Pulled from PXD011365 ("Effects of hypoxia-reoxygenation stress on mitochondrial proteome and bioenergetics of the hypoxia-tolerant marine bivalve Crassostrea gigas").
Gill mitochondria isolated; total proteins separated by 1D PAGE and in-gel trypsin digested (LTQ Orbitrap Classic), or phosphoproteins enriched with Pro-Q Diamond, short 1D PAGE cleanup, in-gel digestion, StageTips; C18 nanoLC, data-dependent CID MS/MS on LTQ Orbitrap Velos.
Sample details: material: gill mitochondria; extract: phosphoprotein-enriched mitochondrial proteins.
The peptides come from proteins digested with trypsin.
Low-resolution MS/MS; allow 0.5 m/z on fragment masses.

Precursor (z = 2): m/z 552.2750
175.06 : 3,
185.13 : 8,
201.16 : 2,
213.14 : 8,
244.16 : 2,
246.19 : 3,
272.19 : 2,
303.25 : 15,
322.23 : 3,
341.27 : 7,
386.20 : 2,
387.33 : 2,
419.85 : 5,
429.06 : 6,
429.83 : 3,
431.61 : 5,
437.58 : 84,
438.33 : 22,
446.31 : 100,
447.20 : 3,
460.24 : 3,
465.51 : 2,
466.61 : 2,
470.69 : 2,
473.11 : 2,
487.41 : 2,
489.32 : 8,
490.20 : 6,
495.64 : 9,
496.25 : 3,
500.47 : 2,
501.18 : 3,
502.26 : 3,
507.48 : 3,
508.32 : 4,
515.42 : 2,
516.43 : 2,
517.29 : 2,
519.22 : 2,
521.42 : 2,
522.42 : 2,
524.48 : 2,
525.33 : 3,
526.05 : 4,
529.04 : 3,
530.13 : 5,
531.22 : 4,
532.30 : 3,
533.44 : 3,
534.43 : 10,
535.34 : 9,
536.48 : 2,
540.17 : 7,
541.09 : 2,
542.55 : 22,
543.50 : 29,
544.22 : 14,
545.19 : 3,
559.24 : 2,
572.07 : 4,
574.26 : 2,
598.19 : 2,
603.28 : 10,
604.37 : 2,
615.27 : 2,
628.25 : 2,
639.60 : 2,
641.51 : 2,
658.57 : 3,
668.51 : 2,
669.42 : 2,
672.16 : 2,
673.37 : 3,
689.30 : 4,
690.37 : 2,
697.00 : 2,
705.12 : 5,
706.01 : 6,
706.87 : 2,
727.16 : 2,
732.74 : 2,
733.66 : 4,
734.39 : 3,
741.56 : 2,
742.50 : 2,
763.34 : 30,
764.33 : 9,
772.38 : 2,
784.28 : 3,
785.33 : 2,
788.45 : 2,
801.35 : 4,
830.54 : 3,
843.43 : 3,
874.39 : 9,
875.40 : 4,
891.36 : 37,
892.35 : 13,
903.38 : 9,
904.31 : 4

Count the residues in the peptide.
Peptide length = 9 residues.

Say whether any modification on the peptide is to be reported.
Yes, modified as follows: carbamidomethylation on C4.

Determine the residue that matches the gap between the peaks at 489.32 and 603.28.
The distance between the peaks is 113.96, which fits the residue mass of asparagine (N), 114.04.

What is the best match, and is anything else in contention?
LVQC(+57.02)NWGAR
ID confidence: 99%

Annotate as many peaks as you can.
175.06 y1 +R, 246.19 y2 +A, 303.25 y3 +G, 489.32 y4 +W, 603.28 y5 +N, 763.34 y6 +C(+57.02), 891.36 y7 +Q, 446.31 y7^2, 495.64 y8^2 +V, 213.14 b2 +LV, 341.27 b3 +Q, 501.18 b4 +C(+57.02), 615.27 b5 +N, 801.35 b6 +W, 874.39 y7-17, 185.13 a2, 543.50 precursor-18^2, 544.22 precursor-17^2, 604.37 y5+i, 764.33 y6+i, 875.40 y7-17+i, 892.35 y7+i

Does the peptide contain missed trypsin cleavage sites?
Missed sites: 0.

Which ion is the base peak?
It is y7^2 at m/z 446.31: the last 7 residues (QCNWGAR), charge 2+.

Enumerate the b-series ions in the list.
b2, b3, b4, b5 and b6.

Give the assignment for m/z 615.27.
m/z 615.27 corresponds to b5, i.e. the first 5 residues (LVQCN), charge 1+.